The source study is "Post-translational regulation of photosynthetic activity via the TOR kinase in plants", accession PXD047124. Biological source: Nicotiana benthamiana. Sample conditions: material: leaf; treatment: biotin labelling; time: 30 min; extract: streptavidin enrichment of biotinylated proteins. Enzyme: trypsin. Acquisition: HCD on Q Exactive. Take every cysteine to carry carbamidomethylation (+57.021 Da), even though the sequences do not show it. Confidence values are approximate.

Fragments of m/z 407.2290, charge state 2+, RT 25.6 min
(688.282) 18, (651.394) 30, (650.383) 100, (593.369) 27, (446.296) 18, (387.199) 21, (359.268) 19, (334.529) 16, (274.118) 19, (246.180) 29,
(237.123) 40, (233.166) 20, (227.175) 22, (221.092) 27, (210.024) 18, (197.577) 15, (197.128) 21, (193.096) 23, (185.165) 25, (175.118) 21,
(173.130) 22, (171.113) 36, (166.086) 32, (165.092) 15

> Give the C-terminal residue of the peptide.
K, that is, lysine.

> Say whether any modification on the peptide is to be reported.
The answer is no.

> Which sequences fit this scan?
YGFSLVK
Reliability: 0.99
Competing matches: none in contention

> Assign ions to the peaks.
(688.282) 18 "none", (651.394) 30 "none", (650.383) 100 "y6", (593.369) 27 "y5", (446.296) 18 "y4", (387.199) 21 "none", (359.268) 19 "y3", (334.529) 16 "none", (274.118) 19 "none", (246.180) 29 "y2",
(237.123) 40 "none", (233.166) 20 "none", (227.175) 22 "none", (221.092) 27 "b2", (210.024) 18 "none", (197.577) 15 "none", (197.128) 21 "none", (193.096) 23 "a2", (185.165) 25 "none", (175.118) 21 "none",
(173.130) 22 "none", (171.113) 36 "none", (166.086) 32 "none", (165.092) 15 "none"

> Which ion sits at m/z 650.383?
m/z 650.383, ion y6, the last 6 residues (GFSLVK), charge 1+.

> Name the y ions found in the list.
y2, y3, y4, y5 and y6.

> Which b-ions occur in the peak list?
b2.